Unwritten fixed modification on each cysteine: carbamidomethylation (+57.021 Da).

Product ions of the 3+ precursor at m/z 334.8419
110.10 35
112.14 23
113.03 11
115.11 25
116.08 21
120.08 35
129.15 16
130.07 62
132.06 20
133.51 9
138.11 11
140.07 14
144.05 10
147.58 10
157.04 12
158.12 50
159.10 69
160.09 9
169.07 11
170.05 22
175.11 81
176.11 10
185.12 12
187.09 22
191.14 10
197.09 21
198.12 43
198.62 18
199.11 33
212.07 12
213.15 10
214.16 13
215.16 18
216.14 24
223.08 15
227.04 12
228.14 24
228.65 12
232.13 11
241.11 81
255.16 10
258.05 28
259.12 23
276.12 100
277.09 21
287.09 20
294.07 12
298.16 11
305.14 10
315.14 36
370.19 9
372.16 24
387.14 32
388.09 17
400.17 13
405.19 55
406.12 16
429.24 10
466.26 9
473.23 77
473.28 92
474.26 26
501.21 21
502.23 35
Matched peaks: 175.11 -> y1 +R, 276.12 -> y2 +T, 405.19 -> y3 +E, 502.23 -> y4 +P, 315.14 -> b3 +TRG, 158.12 -> b3++, 501.21 -> b4 +W, 157.04 -> y1-H2O, 298.16 -> b3-NH3, 159.10 -> immonium W, 406.12 -> y3 isotope
Peptide call: TRGWPETR
Probability correct: 0.98
Molecular formula: C43H67N15O13; Error: -0.4 ppm; Backbone bonds with an ion: 5 of 7; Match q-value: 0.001; Protein's organism: Escherichia coli; Order not fixed by the main ion series: T1-G3

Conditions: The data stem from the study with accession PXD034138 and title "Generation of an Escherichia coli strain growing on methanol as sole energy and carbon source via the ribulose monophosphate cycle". The analysed material came from Escherichia coli. The sample: material: cells. Proteolytic enzyme: trypsin. Acquired on Orbitrap Fusion Lumos. Expect fragment mass errors of up to 0.5 m/z.